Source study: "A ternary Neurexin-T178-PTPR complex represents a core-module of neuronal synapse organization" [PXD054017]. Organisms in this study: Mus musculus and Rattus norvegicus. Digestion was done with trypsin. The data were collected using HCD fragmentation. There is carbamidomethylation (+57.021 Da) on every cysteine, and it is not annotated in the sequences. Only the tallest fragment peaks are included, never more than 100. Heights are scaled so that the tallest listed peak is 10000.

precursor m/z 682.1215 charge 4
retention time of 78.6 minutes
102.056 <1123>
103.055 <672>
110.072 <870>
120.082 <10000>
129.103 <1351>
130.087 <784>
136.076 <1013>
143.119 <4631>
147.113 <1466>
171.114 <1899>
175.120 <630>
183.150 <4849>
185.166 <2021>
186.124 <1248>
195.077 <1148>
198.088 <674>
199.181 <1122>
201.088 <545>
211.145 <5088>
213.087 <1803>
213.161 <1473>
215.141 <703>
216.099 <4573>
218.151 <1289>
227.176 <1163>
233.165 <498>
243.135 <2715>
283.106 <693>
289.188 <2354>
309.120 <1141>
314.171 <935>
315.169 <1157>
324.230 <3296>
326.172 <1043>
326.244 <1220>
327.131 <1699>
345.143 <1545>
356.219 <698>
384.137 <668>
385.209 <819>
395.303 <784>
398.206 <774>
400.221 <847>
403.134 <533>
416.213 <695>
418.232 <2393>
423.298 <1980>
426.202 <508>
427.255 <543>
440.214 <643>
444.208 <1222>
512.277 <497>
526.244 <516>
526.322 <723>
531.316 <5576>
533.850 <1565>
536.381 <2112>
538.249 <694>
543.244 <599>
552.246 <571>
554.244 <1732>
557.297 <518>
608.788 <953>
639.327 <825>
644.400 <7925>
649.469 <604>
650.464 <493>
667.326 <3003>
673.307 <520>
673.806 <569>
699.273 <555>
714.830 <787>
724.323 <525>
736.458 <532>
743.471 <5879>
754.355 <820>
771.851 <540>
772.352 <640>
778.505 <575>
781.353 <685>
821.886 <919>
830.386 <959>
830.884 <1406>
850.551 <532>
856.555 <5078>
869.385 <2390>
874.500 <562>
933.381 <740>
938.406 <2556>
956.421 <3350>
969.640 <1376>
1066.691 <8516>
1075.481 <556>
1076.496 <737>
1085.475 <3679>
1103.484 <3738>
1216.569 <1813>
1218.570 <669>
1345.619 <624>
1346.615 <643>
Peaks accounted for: 102.056: imm(E); 110.072: imm(H); 120.082: imm(F); 129.103: y1-H2O; 130.087: y1-NH3; 143.119: a2; 147.113: y1; 171.114: b2; 183.150: internal PL-CO; 185.166: internal LV-CO; 198.088: internal TN-H2O; 199.181: internal LL-CO; 201.088: internal EA; 211.145: internal PL; 213.161: internal LV; 215.141: internal LE-CO; 216.099: internal TN; 218.151: y2; 227.176: internal LL; 243.135: internal LE; 289.188: y3; 314.171: internal IEA; 315.169: internal TNV; 324.230: internal PLL; 326.244: internal LLV; 327.131: internal ETN-H2O; 345.143: internal ETN; 356.219: internal LIE; 384.137: internal MDH; 385.209: internal IEAA; 400.221: y4-H2O; 418.232: y4; 423.298: internal VPLL; 427.255: internal LIEA; 444.208: internal ETNV; 526.244: a5; 531.316: y5; 533.850: y10++; 536.381: internal PLLVL; 543.244: b10-H2O++; 552.246: b10++; 554.244: b5; 608.788: b11++; 639.327: a6; 644.400: y6; 649.469: internal PLLVLI; 667.326: b6; 673.307: b12++; 673.806: b12++ 13C; 714.830: b13-H2O++; 743.471: y7; 754.355: b7; 771.851: b14-H2O++; 772.352: b14-NH3++; 821.886: b15-NH3++; 830.386: b15++; 830.884: b15++ 13C; 856.555: y8; 869.385: b8; 938.406: b9-H2O; 956.421: b9; 969.640: y9; 1066.691: y10; 1085.475: b10-H2O; 1103.484: b10; 1216.569: b11; 1345.619: b12; 1346.615: b12 13C
Sequence: AVMDHISDSFLETNVPLLVLIEAAK
Certainty: confident
Calculated mass: 2724.4408 Da; Matched intensity: 86%; Cleavages seen: 19 of 24; Neutral mass: 2724.457 Da; Residues whose order the peaks leave open: A1-V2, M3-H5, T13-V15